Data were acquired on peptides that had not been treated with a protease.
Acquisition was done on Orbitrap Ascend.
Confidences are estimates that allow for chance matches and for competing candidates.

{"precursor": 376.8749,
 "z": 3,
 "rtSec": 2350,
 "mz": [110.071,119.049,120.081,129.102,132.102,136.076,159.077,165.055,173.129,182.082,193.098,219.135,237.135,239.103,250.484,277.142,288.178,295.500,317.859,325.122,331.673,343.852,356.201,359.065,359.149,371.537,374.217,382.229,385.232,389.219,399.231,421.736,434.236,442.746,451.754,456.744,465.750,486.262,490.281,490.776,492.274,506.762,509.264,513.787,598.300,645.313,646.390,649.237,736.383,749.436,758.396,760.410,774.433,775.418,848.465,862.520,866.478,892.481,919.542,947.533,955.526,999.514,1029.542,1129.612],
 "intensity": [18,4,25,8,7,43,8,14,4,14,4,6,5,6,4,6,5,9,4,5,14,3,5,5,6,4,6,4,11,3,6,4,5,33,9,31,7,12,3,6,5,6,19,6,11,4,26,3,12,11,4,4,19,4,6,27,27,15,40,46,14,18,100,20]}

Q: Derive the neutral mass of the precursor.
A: It is 1127.603 Da, since (m/z − 1.00728) × 3 gives that value.

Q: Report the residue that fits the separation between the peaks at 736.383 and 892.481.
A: The peaks are 156.098 apart, matching arginine (R) with residue mass 156.101.

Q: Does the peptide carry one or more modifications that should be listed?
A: No modifications to list.

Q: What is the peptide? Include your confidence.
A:
1. VHRPRMIGY	0.99

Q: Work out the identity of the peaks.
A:
110.071,Imm-H
136.076,Imm-Y
182.082,y1
237.135,b2
239.103,y2
343.852,y8+++
389.219,b6++
506.762,y8-NH3++
646.390,b5
736.383,y6
760.410,b6-NH3
892.481,y7
919.542,a8
947.533,b8
1029.542,y8